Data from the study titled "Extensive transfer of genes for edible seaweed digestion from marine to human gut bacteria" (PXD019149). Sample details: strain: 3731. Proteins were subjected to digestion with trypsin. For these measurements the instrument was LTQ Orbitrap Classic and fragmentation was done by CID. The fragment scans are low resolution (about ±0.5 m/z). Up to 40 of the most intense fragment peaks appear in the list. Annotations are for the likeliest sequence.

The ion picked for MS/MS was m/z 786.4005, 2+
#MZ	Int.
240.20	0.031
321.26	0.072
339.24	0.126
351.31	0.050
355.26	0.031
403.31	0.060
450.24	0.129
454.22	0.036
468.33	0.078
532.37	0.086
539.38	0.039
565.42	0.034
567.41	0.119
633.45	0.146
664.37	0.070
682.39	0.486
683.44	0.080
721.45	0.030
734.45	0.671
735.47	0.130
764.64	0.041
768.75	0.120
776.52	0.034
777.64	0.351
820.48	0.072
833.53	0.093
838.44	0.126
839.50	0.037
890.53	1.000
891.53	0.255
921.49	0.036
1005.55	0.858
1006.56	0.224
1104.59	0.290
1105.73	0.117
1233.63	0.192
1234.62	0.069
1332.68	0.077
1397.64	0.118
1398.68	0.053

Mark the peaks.
b2+ 240.20, b3-H2O+ 321.26, b3+ 339.24, y3+ 403.31, b4-H2O+ 450.24, b4+ 468.33, y4+ 532.37, a5+ 539.38, b5+ 567.41, y5+ 633.45, b6-H2O+ 664.37, b6+ 682.39, b6+ M+1 683.44, b7-H2O+ 721.45, y6+ 734.45, y6+ M+1 735.47, precursor-H2O++ 777.64, b8-H2O+ 820.48, y7+ 833.53, b8+ 838.44, b8+ M+1 839.50, y8+ 890.53, y8+ M+1 891.53, b9-H2O+ 921.49, y9+ 1005.55, y9+ M+1 1006.56, y10+ 1104.59, y10+ M+1 1105.73, y11+ 1233.63, y11+ M+1 1234.62, y12+ 1332.68, b13+ 1397.64, b13+ M+1 1398.68

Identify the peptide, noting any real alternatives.
(-17.03)-QKVEVDGVTTELDR
Est. probability: 0.99

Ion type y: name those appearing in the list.
y3, y4, y5, y6, y7, y8, y9, y10, y11 and y12.

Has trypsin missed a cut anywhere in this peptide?
The enzyme failed to cut after K2, giving a count of 1.

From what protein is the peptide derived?
Outer membrane beta-barrel protein (DW011_20755, A0A173UHZ4), residues 110 to 123 (shared; other genes: 1).